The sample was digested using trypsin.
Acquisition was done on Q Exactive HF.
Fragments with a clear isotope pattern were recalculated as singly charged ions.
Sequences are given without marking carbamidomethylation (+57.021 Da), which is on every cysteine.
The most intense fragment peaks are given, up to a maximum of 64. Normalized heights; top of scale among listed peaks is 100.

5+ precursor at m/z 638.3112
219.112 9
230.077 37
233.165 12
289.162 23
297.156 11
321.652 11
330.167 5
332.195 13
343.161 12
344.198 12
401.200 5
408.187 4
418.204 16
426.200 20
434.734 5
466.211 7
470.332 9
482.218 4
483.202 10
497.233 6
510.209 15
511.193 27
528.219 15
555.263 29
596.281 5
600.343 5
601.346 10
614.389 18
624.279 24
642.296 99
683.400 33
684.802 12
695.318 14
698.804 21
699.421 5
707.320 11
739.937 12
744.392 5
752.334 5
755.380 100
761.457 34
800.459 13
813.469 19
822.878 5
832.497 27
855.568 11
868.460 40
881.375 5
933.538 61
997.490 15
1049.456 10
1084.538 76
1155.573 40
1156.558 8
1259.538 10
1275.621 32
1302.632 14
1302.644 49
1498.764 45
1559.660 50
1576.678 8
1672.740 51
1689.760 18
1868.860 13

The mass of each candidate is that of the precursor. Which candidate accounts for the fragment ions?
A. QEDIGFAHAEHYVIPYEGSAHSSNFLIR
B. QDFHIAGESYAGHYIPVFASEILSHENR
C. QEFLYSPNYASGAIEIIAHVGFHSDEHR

(B)
Series b and y, matched ions: 0 for A, 17 for B and 0 for C.

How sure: 0.99
Peak labels: 219.112 is int(FA), 289.162 is y2+, 321.652 is y5++, 330.167 is int(SEI), 344.198 is int(PVF), 401.200 is int(ASEI), 418.204 is y3+, 434.734 is y7++, 510.209 is b4-H2O+, 511.193 is b4-NH3+, 528.219 is b4+, 555.263 is y4+, 596.281 is b16+++, 624.279 is b5-NH3+, 642.296 is y5+, 695.318 is b6-NH3+, 698.804 is b13-NH3++, 707.320 is b13++, 752.334 is b7-NH3+, 755.380 is y6+, 868.460 is y7+, 881.375 is b8-NH3+, 1084.538 is y9+, 1155.573 is y10+, 1259.538 is b12-NH3+, 1302.644 is y11+, 1498.764 is y13+, 1559.660 is b14-NH3+, 1576.678 is b14+, 1672.740 is b15-NH3+, 1689.760 is b15+, 1868.860 is b17-NH3+